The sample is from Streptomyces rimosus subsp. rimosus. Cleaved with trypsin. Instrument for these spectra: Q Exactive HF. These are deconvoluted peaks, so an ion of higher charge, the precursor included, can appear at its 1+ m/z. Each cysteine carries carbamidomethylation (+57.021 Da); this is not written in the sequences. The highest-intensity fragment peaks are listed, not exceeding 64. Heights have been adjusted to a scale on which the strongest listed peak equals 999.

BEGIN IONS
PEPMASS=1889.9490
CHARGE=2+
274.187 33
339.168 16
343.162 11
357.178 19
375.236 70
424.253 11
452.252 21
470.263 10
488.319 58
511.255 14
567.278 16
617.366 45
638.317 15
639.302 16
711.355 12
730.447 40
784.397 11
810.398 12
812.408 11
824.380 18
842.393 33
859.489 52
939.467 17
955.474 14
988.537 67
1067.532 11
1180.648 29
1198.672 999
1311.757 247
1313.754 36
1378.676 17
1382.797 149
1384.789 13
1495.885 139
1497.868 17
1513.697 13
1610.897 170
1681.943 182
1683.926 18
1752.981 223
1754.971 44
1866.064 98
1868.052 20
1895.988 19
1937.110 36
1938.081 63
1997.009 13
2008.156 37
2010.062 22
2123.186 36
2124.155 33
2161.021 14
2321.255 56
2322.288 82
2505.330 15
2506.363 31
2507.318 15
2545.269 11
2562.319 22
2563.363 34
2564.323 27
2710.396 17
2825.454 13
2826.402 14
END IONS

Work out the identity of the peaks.
m/z 274.187: y2+
m/z 375.236: y3+
m/z 488.319: y4+
m/z 617.366: y5+
m/z 730.447: y6+
m/z 859.489: y7+
m/z 988.537: y8+
m/z 1198.672: y10+
m/z 1311.757: y11+
m/z 1382.797: y12+
m/z 1495.885: y13+
m/z 1610.897: y14+
m/z 1681.943: y15+
m/z 1752.981: y16+
m/z 1866.064: y17+
m/z 1937.110: y18+
m/z 2008.156: y19+
m/z 2123.186: y20+
m/z 2321.255: y22+
m/z 2505.330: y24+
m/z 357.178: b3+
m/z 470.263: b4+
m/z 842.393: b8+
m/z 955.474: b9+
m/z 1180.648: y10-H2O+
m/z 339.168: b3-H2O+
m/z 452.252: b4-H2O+
m/z 567.278: b5-H2O+
m/z 638.317: b6-H2O+
m/z 639.302: b6-NH3+
m/z 824.380: b8-H2O+
m/z 343.162: int(NID)
m/z 711.355: int(PIEELE)

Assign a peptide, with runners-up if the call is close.
ELNIDAEGIDM[+15.9949]GPSPTDAALAADLALPIEELELTVR (prob. 0.99)

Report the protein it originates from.
DNA-directed RNA polymerase subunit alpha (rpoA, A0ABY3Z5Y0), residues 224 to 259.

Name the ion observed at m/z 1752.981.
At m/z 1752.981: y16+, corresponding to the last 16 residues (AADLALPIEELELTVR), charge 1+.